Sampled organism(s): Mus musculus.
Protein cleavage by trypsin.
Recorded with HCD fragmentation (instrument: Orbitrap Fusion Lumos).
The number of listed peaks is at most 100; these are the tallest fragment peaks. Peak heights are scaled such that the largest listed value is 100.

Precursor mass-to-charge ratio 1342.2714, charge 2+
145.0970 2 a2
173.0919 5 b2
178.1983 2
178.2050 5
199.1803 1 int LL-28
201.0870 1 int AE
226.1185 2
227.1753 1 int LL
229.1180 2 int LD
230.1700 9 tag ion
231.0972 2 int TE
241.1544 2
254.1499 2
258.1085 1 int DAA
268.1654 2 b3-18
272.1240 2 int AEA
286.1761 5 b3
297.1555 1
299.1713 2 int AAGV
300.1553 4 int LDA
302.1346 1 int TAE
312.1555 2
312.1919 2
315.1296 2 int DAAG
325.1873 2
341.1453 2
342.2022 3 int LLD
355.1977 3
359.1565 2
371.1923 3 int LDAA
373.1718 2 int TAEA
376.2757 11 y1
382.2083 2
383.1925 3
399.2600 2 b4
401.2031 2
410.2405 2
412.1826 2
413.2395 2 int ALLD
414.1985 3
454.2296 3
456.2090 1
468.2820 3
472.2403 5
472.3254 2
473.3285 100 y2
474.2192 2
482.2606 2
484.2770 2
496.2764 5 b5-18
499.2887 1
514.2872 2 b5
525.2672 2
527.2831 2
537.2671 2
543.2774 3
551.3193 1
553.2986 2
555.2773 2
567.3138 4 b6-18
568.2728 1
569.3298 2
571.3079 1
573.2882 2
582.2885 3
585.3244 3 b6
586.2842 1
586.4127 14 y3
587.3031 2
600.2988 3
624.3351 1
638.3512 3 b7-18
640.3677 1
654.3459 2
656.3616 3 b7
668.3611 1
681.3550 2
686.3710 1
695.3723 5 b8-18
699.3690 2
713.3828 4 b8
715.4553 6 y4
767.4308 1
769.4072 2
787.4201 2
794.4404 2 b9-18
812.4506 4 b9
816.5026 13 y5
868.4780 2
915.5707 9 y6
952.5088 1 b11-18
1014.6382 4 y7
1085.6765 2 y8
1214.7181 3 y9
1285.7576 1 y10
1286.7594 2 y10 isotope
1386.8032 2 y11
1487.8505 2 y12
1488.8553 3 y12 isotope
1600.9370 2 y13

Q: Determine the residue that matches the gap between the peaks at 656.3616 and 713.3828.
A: The observed gap, 57.0212, agrees with the residue mass of glycine (G), 57.0215.

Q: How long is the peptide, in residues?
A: Length: 25 residues.

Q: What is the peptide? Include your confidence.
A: TALLDAAGVASLLTTAEAVVTEIPK[TMT6plex]
Reliability: firm
Other contenders: none found

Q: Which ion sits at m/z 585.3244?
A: The peak at m/z 585.3244 comes from b6, that is, the first 6 residues (TALLDA), charge 1+.